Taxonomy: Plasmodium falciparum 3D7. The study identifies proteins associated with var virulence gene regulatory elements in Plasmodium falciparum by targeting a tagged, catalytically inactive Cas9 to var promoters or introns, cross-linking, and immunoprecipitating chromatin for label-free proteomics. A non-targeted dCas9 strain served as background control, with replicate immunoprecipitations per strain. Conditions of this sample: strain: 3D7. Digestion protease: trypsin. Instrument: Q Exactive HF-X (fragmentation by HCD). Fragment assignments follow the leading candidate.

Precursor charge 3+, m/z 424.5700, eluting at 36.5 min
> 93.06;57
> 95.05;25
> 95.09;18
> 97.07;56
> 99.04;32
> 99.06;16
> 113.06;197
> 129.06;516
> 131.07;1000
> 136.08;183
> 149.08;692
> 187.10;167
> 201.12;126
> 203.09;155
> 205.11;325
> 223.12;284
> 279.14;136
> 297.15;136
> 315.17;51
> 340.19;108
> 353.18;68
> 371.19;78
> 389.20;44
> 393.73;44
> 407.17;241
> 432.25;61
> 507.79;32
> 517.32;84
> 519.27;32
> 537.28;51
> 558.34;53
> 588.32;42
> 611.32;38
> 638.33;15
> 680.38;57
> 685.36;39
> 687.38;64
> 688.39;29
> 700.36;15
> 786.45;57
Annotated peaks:
| m/z | ion |
|---|---|
| 558.34 | y5 |
| 687.38 | y6 +E |
| 786.45 | y7 +V |
| 393.73 | y7 2+ |
| 507.79 | y9 2+ +DI |
Putative peptide: GSIDIVESAKPR
Estimated confidence: fairly confident, 90%
Lower-ranked matches: none
PTMs: none; Formula: C54H94N16O19; Precursor error: +0.0 ppm; Matched intensity: 5%; From protein: Insulinase, putative (PF3D7_1118300, Q8III5); Residues: 658-669